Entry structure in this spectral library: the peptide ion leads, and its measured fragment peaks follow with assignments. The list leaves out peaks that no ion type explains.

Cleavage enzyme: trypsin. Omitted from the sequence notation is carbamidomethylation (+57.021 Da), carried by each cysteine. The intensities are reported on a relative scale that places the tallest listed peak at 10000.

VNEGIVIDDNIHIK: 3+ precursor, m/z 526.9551
110.071 5996 [imm H];
129.102 3327 [y1-H2O+];
130.086 2848 [y1-NH3+];
147.113 5634 [y1+];
214.119 4217 [b2+];
383.156 4064 [b4-NH3+];
397.256 5684 [y3+];
739.407 3439 [y6+];
854.437 10000 [y7+];
967.520 8608 [y8+]
Match confidence: 0.99

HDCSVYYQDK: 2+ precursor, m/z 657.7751
110.071 10000 [imm H];
129.102 2357 [y1-H2O+];
130.086 694 [y1-NH3+];
136.075 2200 [imm Y];
147.113 2162 [y1+];
253.093 3081 [b2+];
262.140 2186 [y2+];
327.134 336 [internal YY];
372.187 406 [y3-H2O+];
373.172 1129 [y3-NH3+];
390.201 665 [y3+];
553.262 1007 [y4+];
571.231 349 [a5+];
581.210 737 [b5-H2O+];
599.225 1144 [b5+];
716.321 925 [y5+];
734.288 391 [a6+];
762.289 1977 [b6+];
1053.406 330 [b8+];
1062.451 824 [y8+];
1177.477 1657 [y9+]
Match confidence: 0.99

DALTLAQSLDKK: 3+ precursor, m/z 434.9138
101.071 2769 [imm Q];
129.102 8032 [y1-H2O+];
130.086 1738 [y1-NH3+];
147.113 2485 [y1+];
159.076 10000 [a2+];
187.072 4004 [b2+];
275.209 3101 [y2+];
390.231 587 [y3+];
590.347 1626 [y5+];
701.387 646 [y6-NH3+];
789.446 3838 [y7+];
902.541 633 [y8+]
Match confidence: 0.99

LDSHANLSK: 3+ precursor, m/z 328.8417
84.081 3115 [imm K-NH3];
86.096 10000 [imm L/I];
87.055 345 [imm N];
101.107 459 [imm K];
110.071 2080 [imm H];
129.102 2345 [y1-H2O+];
130.086 1479 [y1-NH3+];
147.113 1619 [y1+];
186.087 346 [internal AN];
201.123 294 [a2+];
209.103 273 [internal HA];
216.135 319 [y2-H2O+];
225.097 529 [internal SH];
234.145 1155 [y2+];
322.112 492 [internal DSH-H2O];
335.188 1372 [y6++];
340.125 540 [internal DSH];
347.230 315 [y3+];
378.703 894 [y7++];
411.163 373 [internal DSHA];
427.212 325 [y8-H2O++];
436.219 799 [y8++];
532.308 1006 [y5+];
638.287 339 [b6+]
Match confidence: 0.99

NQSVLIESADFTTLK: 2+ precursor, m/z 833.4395
120.081 1458 [imm F];
129.102 4824 [y1-H2O+];
147.113 1180 [y1+];
187.144 3865 [internal TL-CO];
215.138 1852 [internal TL];
216.098 904 [internal QS];
226.082 4478 [b2-NH3+];
243.109 10000 [b2+];
243.132 1116 [internal IE];
300.191 923 [internal SVL];
312.130 7383 [b3-H2O+];
330.140 1181 [b3+];
411.199 5024 [b4-H2O+];
609.362 1725 [y5+];
882.444 1495 [y8+];
1011.494 4302 [y9+];
1124.587 4614 [y10+];
1237.672 4229 [y11+];
1423.766 1279 [y13+]
Match confidence: 0.99